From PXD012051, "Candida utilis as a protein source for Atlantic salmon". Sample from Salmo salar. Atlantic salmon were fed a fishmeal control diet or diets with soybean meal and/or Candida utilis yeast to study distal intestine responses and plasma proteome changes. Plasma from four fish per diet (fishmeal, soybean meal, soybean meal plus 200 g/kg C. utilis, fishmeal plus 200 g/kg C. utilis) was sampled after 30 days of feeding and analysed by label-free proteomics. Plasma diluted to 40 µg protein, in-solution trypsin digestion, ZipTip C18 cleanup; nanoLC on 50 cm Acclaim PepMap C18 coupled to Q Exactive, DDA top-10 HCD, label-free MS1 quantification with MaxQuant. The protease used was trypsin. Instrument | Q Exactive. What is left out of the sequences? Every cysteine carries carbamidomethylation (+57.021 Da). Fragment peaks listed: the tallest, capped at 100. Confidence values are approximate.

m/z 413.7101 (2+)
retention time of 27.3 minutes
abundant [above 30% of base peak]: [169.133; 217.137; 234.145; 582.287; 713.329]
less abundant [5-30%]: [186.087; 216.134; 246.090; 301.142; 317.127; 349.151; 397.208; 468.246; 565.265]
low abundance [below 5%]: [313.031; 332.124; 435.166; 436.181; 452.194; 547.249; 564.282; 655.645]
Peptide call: LMNAYSK, near certain
Explained intensity: 68% | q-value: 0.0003 | Neutral mass: 825.406 Da | Order taken from the database: S6-K7
Marked peaks: 234.145 = y2 | 397.208 = y3 | 468.246 = y4 | 582.287 = y5 | 713.329 = y6 | 216.134 = y2-H2O | 564.282 = y5-H2O | 565.265 = y5-NH3 | 217.137 = a2 | 186.087 = int(NA) | 246.090 = int(MN) | 317.127 = int(MNA) | 349.151 = int(NAY) | 436.181 = int(NAYS)